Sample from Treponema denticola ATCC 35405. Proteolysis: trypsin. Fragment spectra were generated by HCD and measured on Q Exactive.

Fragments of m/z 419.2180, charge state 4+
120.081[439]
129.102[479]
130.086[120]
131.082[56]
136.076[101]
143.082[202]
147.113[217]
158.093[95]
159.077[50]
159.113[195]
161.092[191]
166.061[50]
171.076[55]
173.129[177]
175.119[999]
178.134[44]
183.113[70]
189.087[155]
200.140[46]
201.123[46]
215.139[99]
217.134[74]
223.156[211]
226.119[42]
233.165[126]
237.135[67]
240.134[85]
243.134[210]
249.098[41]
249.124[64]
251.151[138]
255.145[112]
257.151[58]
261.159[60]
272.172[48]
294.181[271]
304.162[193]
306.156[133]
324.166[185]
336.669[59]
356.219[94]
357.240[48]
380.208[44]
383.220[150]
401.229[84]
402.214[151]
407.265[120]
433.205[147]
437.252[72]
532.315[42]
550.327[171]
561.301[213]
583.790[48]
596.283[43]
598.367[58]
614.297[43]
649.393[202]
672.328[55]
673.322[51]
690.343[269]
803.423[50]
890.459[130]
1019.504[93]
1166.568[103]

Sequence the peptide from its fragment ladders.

The precursor, m/z 419.2180 with charge state 4+, has neutral mass 1672.843 Da.

Starting from water plus a proton (19.018), the y series reads from the C-terminus:
y1 175.119: +156.101 = R
y2 304.162: +129.043 = E
y3 433.205: +129.043 = E
y4 561.301: +128.096 = K
y5 690.343: +129.042 = E
y6 803.423: +113.080 = L/I
y7 890.459: +87.036 = S
y8 1019.504: +129.045 = E
y9 1166.568: +147.064 = F
The gap from the last y ion to the whole peptide (MH+) is 507.28, which corresponds to an unresolved gap

Combined: (507.28 Da)FESLEKEER. These steps give only the mass of each gap. I and L are not distinguished.

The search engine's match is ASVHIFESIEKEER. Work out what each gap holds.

- ASVHI: calculated 507.281, observed 507.28
Its calculated mass is 1672.842 Da, and the precursor gives 1672.843.

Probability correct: 99%
Ion assignments: y1+ = 175.119, y2+ = 304.162, y3+ = 433.205, y4+ = 561.301, y5+ = 690.343, y6+ = 803.423, y6++ = 402.214, y7+ = 890.459, y8+ = 1019.504, y9+ = 1166.568, y9++ = 583.790, b2+ = 159.077, y1-NH3+ = 158.093, y5-H2O+ = 672.328, y5-NH3+ = 673.322, y5-H2O++ = 336.669, b3-H2O+ = 240.134, a2+ = 131.082, int(SVH-H2O) = 306.156, int(SVH) = 324.166, int(SVHI) = 437.252, imm. F = 120.081